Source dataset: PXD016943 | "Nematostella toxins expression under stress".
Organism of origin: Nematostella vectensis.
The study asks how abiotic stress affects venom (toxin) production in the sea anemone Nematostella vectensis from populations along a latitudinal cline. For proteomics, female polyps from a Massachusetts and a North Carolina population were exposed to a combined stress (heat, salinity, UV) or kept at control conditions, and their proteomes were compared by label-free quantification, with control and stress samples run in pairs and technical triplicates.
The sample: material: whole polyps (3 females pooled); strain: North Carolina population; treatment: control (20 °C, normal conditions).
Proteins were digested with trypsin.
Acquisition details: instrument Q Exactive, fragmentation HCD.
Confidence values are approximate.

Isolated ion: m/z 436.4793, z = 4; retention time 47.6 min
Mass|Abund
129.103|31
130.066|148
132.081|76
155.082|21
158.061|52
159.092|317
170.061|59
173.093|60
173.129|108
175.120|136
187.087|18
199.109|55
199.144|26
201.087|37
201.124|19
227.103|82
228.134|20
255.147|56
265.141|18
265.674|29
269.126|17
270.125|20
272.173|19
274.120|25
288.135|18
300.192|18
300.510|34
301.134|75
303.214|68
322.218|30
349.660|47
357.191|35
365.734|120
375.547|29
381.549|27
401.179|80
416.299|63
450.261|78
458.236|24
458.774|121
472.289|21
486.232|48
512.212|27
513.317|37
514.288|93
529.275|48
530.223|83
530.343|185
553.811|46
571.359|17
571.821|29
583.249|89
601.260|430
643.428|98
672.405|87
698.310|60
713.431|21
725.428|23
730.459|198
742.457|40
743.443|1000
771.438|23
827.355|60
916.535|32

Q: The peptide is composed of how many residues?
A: The peptide is 14 residues long.

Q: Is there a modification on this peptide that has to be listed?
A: Modifications to report: none.

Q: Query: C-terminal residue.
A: R, arginine.

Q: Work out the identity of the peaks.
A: 159.092 is immonium W; 173.093 is a2; 173.129 is internal-SL-CO; 175.120 is y1; 199.109 is internal-PE-CO; 201.087 is b2; 201.124 is internal-SL; 227.103 is internal-PE; 228.134 is internal-LN; 265.674 is y4²⁺; 274.120 is internal-WS; 301.134 is b5²⁺; 303.214 is y2; 322.218 is y5²⁺; 349.660 is b6²⁺; 357.191 is b3; 365.734 is y6²⁺; 381.549 is y9³⁺; 401.179 is internal-RED; 416.299 is y3; 450.261 is y7-NH3²⁺; 458.236 is a4; 458.774 is y7²⁺; 486.232 is b4; 513.317 is y4-NH3; 514.288 is y8-H2O²⁺; 530.223 is internal-ERED; 530.343 is y4; 571.821 is y9²⁺; 583.249 is b5-H2O; 601.260 is b5; 643.428 is y5; 698.310 is b6; 713.431 is y6-NH3; 730.459 is y6; 827.355 is b7; 916.535 is y7

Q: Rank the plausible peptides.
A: AEREDPEWSLNIKR
Estimated confidence: 0.99
Lower-ranked matches: none close

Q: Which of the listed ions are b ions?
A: b2, b3, b4, b5, b6 and b7.